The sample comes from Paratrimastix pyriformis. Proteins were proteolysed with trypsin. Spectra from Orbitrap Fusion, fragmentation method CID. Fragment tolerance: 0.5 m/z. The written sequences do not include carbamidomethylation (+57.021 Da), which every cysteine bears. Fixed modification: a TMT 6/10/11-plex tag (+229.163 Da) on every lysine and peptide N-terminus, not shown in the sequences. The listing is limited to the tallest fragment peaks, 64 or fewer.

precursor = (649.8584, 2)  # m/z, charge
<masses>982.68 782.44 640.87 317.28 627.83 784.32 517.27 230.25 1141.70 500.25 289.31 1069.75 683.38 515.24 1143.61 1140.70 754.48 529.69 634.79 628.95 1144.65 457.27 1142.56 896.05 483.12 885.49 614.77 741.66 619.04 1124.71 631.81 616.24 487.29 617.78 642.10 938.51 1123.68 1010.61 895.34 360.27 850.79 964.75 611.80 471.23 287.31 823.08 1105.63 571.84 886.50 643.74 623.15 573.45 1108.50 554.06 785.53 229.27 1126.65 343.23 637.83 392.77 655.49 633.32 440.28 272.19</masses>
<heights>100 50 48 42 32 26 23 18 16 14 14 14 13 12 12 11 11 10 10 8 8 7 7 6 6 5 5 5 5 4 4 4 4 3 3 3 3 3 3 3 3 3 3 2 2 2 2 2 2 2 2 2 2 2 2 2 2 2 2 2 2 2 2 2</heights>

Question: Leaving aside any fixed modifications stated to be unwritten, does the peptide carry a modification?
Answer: No, there is none to report.

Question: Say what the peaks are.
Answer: {"y10": 982.68, "b6": 782.44, "precursor-H2O++": 640.87, "b1": 317.28, "y8": 784.32, "y5": 517.27, "y5-NH3": 500.25, "y3 or a1": 289.31, "b5": 683.38, "b3": 515.24, "a6": 754.48, "y9": 885.49, "b10": 1124.71, "y6": 616.24, "a3": 487.29, "b8": 1010.61, "y9 iso1": 886.50}

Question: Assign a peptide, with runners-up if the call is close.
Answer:
* SPTPAVPMGGR (99%)

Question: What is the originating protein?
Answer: VPS13-like middle region domain-containing protein (PAPYR_8520, A0ABQ8UDX8), residues 1157 to 1167.

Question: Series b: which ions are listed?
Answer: b1, b3, b5, b6, b8 and b10.

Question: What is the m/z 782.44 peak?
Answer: m/z 782.44, ion b6, the first 6 residues (SPTPAV), charge 1+.